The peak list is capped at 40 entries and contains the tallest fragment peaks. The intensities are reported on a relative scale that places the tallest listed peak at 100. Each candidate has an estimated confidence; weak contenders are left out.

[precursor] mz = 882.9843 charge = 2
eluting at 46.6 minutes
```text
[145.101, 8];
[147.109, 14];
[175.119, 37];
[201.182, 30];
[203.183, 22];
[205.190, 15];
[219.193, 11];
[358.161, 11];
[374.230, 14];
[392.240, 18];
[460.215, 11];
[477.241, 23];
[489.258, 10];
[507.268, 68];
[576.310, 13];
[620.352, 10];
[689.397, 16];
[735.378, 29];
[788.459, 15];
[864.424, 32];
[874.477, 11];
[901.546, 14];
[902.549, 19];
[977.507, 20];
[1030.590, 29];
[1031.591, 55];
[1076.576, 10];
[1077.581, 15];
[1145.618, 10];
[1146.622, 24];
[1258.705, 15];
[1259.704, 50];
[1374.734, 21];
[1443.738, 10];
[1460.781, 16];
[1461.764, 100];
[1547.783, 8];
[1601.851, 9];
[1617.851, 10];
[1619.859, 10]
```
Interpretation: [+304.2054]-SDIDEIVLVGGSTR, confident
PTMs: an iTRAQ 8-plex tag on the N-terminus; Molecular formula: C68[13C]7H129N20[15N]O27; Mass error: -1.8 ppm; Explained intensity: 47%; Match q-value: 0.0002
Annotation: y1 175.119; y5 477.241; y6 576.310; y7 689.397; y8 788.459; y9 901.546; y10 1030.590; y11 1145.618; y12 1258.705; b1 392.240; b2 507.268; b3 620.352; b4 735.378; b5 864.424; b6 977.507; b7 1076.576; y5-NH3 460.215; b2-H2O 489.258; precursor-NH3++ 874.477; internal-IDE 358.161

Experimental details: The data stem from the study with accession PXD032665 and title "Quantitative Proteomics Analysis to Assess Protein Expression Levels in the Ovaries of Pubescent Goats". Origin (species): Capra hircus. The sample: strain: Anhui white goat; material: ovary; itraq mix: prepubertal and pubertal ovaries. Cleaved with trypsin. Mass spectrometer used: Q Exactive HF.